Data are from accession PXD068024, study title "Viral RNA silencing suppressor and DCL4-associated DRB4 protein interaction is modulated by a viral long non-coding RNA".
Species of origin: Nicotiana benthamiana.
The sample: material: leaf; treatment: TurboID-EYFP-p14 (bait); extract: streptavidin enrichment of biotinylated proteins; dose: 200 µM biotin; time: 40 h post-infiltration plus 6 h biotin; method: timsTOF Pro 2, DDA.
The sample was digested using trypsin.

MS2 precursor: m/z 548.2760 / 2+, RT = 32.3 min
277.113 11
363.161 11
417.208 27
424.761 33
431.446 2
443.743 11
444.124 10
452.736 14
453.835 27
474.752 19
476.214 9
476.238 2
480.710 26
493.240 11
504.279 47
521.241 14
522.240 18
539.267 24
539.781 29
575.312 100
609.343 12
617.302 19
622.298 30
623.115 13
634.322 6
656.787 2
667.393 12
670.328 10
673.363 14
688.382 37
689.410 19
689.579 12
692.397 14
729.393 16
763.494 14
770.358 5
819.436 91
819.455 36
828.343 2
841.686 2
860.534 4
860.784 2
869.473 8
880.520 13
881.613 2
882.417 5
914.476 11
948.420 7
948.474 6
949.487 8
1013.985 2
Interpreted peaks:
- 504.28: y4
- 575.31: y5
- 819.44: y7
- 948.47: y8
- 474.75: y8^2
- 277.11: b2
- 521.24: b4
- 539.27: p-H2O^2
Plausible peptides:
1. FEMLAELSR (95%)
Mods: none
Chemical formula: C48H78N12O15S
Theoretical neutral mass: 1094.5430 Da
Precursor error: -5.1 ppm
Explained intensity: 35%
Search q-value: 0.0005
Measured neutral mass: 1094.537 Da
Residues whose order the peaks leave open: M3-L4, E6-R9